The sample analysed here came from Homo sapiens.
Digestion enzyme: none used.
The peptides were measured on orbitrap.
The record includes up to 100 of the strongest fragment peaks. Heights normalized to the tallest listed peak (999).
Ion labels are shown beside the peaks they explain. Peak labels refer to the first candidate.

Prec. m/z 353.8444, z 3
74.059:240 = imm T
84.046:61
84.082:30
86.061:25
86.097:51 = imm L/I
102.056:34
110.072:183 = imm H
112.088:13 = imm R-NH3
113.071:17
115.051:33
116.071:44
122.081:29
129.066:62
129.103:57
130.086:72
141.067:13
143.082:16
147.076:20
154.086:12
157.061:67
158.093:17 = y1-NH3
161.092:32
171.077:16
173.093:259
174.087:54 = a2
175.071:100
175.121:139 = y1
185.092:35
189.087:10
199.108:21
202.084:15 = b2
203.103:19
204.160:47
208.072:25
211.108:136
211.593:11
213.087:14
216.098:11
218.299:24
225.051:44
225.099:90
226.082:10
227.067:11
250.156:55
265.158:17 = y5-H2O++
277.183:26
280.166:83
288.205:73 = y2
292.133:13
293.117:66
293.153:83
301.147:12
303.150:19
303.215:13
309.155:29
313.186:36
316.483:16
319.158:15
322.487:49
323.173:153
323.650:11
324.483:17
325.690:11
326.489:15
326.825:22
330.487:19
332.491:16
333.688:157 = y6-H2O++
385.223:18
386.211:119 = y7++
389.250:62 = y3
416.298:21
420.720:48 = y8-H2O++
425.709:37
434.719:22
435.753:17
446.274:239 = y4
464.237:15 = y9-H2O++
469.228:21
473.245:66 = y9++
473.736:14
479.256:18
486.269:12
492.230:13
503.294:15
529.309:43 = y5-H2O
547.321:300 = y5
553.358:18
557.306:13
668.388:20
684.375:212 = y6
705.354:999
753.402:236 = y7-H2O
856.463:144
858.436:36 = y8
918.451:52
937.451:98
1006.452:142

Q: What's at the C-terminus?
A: It is arginine (R).

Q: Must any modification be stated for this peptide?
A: No modifications to list.

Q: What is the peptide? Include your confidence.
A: NSSSHTGTLR [firm, 99%]

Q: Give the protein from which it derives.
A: Tyrosine-protein kinase Fyn (FYN, P06241), residues 68 to 77.

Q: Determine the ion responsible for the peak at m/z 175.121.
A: For m/z 175.121, the assignment is y1: the last residue (R), charge 1+.